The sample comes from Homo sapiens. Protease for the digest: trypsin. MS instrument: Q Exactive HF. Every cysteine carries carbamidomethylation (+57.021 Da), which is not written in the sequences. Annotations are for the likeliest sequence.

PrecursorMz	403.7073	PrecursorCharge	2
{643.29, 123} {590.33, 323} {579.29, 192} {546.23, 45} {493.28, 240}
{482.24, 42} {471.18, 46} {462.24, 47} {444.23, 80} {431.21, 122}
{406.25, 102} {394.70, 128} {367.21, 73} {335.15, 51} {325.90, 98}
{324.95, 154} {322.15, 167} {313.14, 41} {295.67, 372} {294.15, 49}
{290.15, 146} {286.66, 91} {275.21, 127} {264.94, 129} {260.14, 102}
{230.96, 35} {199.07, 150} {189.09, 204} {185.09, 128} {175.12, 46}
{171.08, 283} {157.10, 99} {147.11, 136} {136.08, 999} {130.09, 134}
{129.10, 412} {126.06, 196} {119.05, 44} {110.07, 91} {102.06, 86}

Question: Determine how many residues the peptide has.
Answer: Peptide length = 7 residues.

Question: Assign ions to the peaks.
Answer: 102.06 a1, 129.10 y1-H2O, 130.09 y1-NH3, 147.11 y1, 189.09 a2, 199.07 b2-H2O, 275.21 y2, 286.66 y5-H2O++, 295.67 y5++, 394.70 parent-H2O++, 406.25 y3, 444.23 internal PSMK, 493.28 y4, 590.33 y5

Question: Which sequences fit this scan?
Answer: ESPSMKK
Chance of being right: 0.99
Next best: none close